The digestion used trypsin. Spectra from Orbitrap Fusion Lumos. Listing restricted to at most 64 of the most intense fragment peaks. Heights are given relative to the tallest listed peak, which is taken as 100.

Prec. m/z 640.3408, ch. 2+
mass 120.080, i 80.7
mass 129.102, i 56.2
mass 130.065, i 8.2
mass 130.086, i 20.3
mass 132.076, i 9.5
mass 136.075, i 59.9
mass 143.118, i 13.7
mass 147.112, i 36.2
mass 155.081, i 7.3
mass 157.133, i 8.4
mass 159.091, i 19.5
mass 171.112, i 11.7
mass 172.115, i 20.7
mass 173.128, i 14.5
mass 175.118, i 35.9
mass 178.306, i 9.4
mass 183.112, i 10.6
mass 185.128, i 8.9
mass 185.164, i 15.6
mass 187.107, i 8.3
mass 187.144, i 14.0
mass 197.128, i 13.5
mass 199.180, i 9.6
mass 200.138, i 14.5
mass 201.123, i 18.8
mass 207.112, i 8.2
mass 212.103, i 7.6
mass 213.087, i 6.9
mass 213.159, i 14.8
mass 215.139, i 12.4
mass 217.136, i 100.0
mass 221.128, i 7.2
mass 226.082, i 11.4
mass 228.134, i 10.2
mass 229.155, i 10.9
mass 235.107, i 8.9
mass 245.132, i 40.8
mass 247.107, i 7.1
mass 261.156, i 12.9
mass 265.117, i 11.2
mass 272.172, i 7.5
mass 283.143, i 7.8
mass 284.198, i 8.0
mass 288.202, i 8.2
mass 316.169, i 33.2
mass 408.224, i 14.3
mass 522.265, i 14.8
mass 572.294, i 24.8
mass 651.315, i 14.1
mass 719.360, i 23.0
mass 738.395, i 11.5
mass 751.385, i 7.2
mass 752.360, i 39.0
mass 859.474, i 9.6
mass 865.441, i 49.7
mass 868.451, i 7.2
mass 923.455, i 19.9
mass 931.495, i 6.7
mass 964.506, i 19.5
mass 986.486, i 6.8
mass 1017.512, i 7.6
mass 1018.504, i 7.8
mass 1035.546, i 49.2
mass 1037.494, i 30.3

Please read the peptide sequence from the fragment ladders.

Precursor (2+) at m/z 640.3408: neutral mass 1278.667 Da.

The y-ion series, read from the C-terminus, with a start of 19.018 (water plus a proton):
y1 147.112: +128.094 = K
y 261.156: +114.044 = a gap consistent with N, or G + G
y 408.224: +147.068 = F
y 522.265: +114.041 = N
y 651.315: +129.050 = E
y 752.360: +101.045 = T
y 865.441: +113.081 = L/I
y 964.506: +99.065 = V
y 1035.546: +71.040 = A
From the last y ion to the intact peptide (MH+): 244.13 = a gap that could be F + P, or L/I + M

b series from the N-terminal end, starting value H+ (1.007):
b2 245.132: +244.125 = a gap that could be F + P, or L/I + M
b3 316.169: +71.037 = A

Sequence with mass gaps: [gap 244.125]AVLTENF[gap 114.044]K. Each L may be isoleucine.

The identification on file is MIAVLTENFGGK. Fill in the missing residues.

244.125: MI, 244.125 by calculation
114.044: GG, 114.043 by calculation
Whole peptide: calculated 1278.664 Da, measured 1278.667.

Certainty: near certain, 99%
Annotated peaks: {"217.136": "a2", "120.080": "immonium F", "129.102": "y1-H2O", "865.441": "y8", "1035.546": "y10", "245.132": "b2", "752.360": "y7", "147.112": "y1", "316.169": "b3", "130.086": "y1-NH3", "964.506": "y9", "185.164": "internal-VL-CO", "213.159": "internal-VL", "522.265": "y5", "408.224": "y4", "651.315": "y6", "187.144": "internal-LT-CO", "143.118": "internal-AV-CO", "197.128": "internal-LT-H2O", "261.156": "y3", "215.139": "internal-LT", "171.112": "internal-AV", "185.128": "internal-IA", "157.133": "internal-IA-CO", "187.107": "y2-NH3", "284.198": "internal-IAV", "1018.504": "y10-NH3"}